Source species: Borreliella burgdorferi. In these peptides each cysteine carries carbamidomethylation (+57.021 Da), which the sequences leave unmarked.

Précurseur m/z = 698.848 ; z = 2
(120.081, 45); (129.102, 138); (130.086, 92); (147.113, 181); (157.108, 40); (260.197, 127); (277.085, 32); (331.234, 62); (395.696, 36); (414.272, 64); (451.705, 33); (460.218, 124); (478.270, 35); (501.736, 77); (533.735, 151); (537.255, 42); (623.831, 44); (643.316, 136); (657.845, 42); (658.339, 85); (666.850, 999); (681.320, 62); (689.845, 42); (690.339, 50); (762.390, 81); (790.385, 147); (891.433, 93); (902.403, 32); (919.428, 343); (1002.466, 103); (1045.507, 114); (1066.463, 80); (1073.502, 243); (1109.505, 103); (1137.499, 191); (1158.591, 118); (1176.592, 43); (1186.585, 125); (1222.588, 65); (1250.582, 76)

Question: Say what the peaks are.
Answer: 147.113 y1; 260.197 y2; 331.234 y3; 478.270 y4; 643.316 b6; 790.385 b7; 395.696 b7^2; 919.428 b8; 460.218 b8^2; 1066.463 b9; 533.735 b9^2; 1137.499 b10; 1250.582 b11; 129.102 y1-H2O; 130.086 y1-NH3; 414.272 y4-CH4SO; 1176.592 y11-CH4SO; 1222.588 y11-H2O; 902.403 b8-NH3; 451.705 b8-NH3^2; 1002.466 b9-CH4SO; 1073.502 b10-CH4SO; 1186.585 b11-CH4SO; 762.390 a7; 891.433 a8; 1109.505 a10; 666.850 precursor-CH4SO^2; 689.845 precursor-H2O^2; 690.339 precursor-NH3^2; 277.085 internal EM(+15.99); 120.081 F immonium

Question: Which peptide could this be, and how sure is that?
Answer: RPSSTNFEM(+15.99)ALK (almost certain)

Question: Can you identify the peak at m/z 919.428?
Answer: The peak at m/z 919.428 comes from b8, that is, the first 8 residues (RPSSTNFE), charge 1+.